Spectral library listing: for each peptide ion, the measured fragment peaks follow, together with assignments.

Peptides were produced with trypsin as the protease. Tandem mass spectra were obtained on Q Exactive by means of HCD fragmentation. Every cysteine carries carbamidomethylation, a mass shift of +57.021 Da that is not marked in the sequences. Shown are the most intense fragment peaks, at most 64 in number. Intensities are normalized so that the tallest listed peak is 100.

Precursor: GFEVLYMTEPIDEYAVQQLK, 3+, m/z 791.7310
-----
171.113[15],
175.119[29],
176.020[14],
177.102[100] (a2),
178.054[59],
183.113[24],
183.149[63],
199.181[14],
201.124[34],
205.098[85] (b2),
210.026[72],
211.144[18],
213.087[13],
213.160[16],
215.085[16],
215.140[15],
217.082[15],
227.103[14],
229.118[27],
231.098[13],
239.114[20],
242.150[13],
243.134[13],
245.077[20],
251.068[70],
257.125[17],
260.197[16] (y2),
267.116[17],
277.118[20],
277.155[16],
286.140[22],
296.185[17],
326.171[44] (internal PID),
334.140[66] (b3),
352.199[14],
371.229[17] (y3-NH3),
378.149[15],
388.256[22] (y3),
399.225[13],
408.141[21] (internal DEY),
433.209[26] (b4),
455.214[17] (internal EPID),
479.180[16] (internal DEYA),
498.304[20] (y4-H2O),
499.287[29] (y4-NH3),
516.315[33] (y4),
578.248[14],
599.212[83],
615.384[48] (y5),
632.343[13],
652.349[18] (y11++),
656.232[83],
658.232[19],
659.438[13],
686.421[48] (y6),
773.263[14],
774.194[36],
849.485[35] (y7),
978.526[14] (y8),
1027.516[21],
1028.522[33],
1071.607[21],
1093.551[60] (y9),
1303.690[54] (y11)
-----
Match confidence: very high, 99%

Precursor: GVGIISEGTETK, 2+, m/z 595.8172
-----
84.045[19] (imm E-H2O),
84.081[17] (imm K-NH3),
86.097[100] (imm L/I),
87.056[12],
97.487[7],
101.072[15],
102.055[13] (imm E),
120.081[6],
129.066[10],
129.103[77] (a2),
130.087[11] (y1-NH3),
136.076[51],
143.118[48],
147.113[20] (y1),
157.097[20] (b2),
171.113[7],
175.119[23],
187.144[85],
197.128[9],
199.181[11],
201.124[8],
207.113[40],
213.087[8],
214.119[36] (b3),
215.139[41],
217.082[7],
221.129[5],
225.123[5],
235.108[14],
240.098[7],
240.135[5],
243.134[5],
247.111[6],
248.161[15] (y2),
258.145[10],
276.155[6],
299.208[19] (a4),
327.203[8] (b4),
345.224[7],
357.140[5],
359.193[8] (y3-H2O),
371.157[6],
377.199[6] (y3),
535.273[10] (y5),
540.261[18],
548.250[6],
605.314[5],
608.282[6],
631.342[8],
647.356[7],
655.288[9],
664.314[9] (y6),
717.390[6],
718.392[10],
726.324[8],
733.408[8],
751.347[32] (y7),
775.397[9],
827.372[14],
846.439[7],
864.431[29] (y8),
956.414[11],
975.502[10],
1034.536[9] (y10)
-----
Match confidence: very high, 99%

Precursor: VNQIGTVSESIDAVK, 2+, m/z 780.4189
-----
110.072[11],
120.081[34],
129.103[65] (y1-H2O),
130.087[26] (y1-NH3),
133.043[16],
136.076[43],
143.118[11] (internal IG-CO),
147.113[45] (y1),
159.092[11],
169.097[20],
171.113[11] (internal IG),
173.092[13],
173.129[17] (internal TV-CO),
175.119[21],
178.053[34],
183.150[15],
185.165[14],
186.124[15] (a2),
187.071[12] (internal DA),
197.092[22] (b2-NH3),
197.129[12],
200.139[18],
201.124[31] (internal TV),
210.026[38],
212.103[13],
213.087[11],
214.119[80] (b2),
214.155[23] (internal QI-CO),
217.082[14] (internal SE),
226.082[21],
227.103[13],
228.134[12],
229.118[11] (internal ID),
231.146[17],
240.135[12],
242.150[15] (internal QI),
243.109[50] (internal NQ),
244.166[16],
245.077[10],
246.182[16] (y2),
251.068[13],
297.156[12],
317.219[29] (y3),
325.151[26] (b3-NH3),
326.171[12],
329.128[11],
342.178[100] (b3),
356.193[12] (internal NQI),
365.182[15],
393.214[19],
410.240[10],
428.251[14],
432.246[36] (y4),
440.251[10],
469.205[13],
585.253[11],
632.361[28] (y6),
714.379[29],
848.437[50] (y8),
947.503[20] (y9),
1048.555[23] (y10),
1087.562[13] (y11-H2O),
1105.575[94] (y11),
1218.661[30] (y12)
-----
Match confidence: very high, 99%

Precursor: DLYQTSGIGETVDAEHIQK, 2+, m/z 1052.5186
-----
147.113[14] (y1),
168.066[13],
175.119[13],
178.053[13],
181.098[39],
201.124[57] (a2),
210.026[18],
212.103[25] (internal QT-H2O),
213.087[17],
223.156[15] (internal HI-CO),
226.119[30],
229.119[57] (b2),
230.113[25] (internal QT),
244.129[24],
249.160[12],
251.150[13] (internal HI),
257.161[13] (y2-H2O),
258.145[18] (y2-NH3),
275.171[19] (y2),
289.097[12],
292.130[76] (internal YQ),
338.146[17] (internal AEH),
347.161[14],
355.162[12],
356.157[12],
375.168[23],
388.256[13] (y3),
392.182[35] (b3),
409.208[13],
453.173[16] (internal DAEH),
511.252[26],
525.315[84] (y4),
566.258[11],
579.289[10],
621.288[16] (b5),
653.288[15],
654.357[17] (y5),
725.395[44] (y6),
730.319[11],
750.353[14],
811.360[17],
839.354[41],
840.422[29] (y7),
842.249[15],
924.440[11],
939.491[20] (y8),
952.437[37],
981.334[28],
1009.462[16],
1040.532[31] (y9),
1080.499[16],
1096.490[16],
1122.544[15],
1152.489[17],
1197.540[13],
1209.580[13] (y11-NH3),
1226.602[100] (y11),
1315.552[17],
1337.633[13],
1339.686[16] (y12),
1396.705[32] (y13),
1438.684[11],
1483.740[39] (y14),
1584.781[29] (y15)
-----
Match confidence: very high, 99%